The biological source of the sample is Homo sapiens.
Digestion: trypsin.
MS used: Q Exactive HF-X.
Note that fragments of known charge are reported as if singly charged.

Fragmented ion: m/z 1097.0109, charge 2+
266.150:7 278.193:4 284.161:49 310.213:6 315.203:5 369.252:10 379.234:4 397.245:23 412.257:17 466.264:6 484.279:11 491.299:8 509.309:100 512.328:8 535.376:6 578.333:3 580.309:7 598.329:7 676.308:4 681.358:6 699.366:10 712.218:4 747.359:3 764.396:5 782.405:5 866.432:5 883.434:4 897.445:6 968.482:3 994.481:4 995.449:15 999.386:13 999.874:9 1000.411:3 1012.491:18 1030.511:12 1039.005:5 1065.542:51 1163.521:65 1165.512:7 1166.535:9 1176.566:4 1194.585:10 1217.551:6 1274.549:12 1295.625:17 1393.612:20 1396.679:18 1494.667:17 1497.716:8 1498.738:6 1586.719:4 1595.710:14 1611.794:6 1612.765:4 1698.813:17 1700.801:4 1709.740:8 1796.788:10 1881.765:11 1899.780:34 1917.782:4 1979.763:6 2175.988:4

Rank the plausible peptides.
SPVLSNTTTEPASTMS(+79.97)PPPAK
Probability correct: 98%

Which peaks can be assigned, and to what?
266.150 is b_3-H2O+, 284.161 is b_3+, 310.213 is PVL internal, 315.203 is y_3+, 369.252 is a_4+, 379.234 is b_4-H2O+, 397.245 is b_4+, 412.257 is y_4+, 466.264 is b_5-H2O+, 484.279 is b_5+, 509.309 is y_5+, 578.333 is y_6-H3PO4+, 580.309 is b_6-H2O+, 676.308 is y_6+, 681.358 is b_7-H2O+, 699.366 is b_7+, 782.405 is b_8-H2O+, 897.445 is y_9-H3PO4+, 968.482 is y_10-H3PO4+, 1012.491 is b_10-H2O+, 1030.511 is b_10+, 1065.542 is y_11-H3PO4+, 1163.521 is y_11+, 1194.585 is y_12-H3PO4+, 1274.549 is y_12-H2O+, 1295.625 is y_13-H3PO4+, 1393.612 is y_13+, 1396.679 is y_14-H3PO4+, 1494.667 is y_14+, 1497.716 is y_15-H3PO4+, 1595.710 is y_15+, 1698.813 is y_17-H3PO4+, 1709.740 is y_16+, 1796.788 is y_17+

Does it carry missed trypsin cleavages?
No missed sites.

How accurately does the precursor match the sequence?
Calc. m/z 1097.0109, error 0.0 ppm.

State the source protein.
Ubiquitin carboxyl-terminal hydrolase 36 (USP36, Q9P275), residues 667 to 687.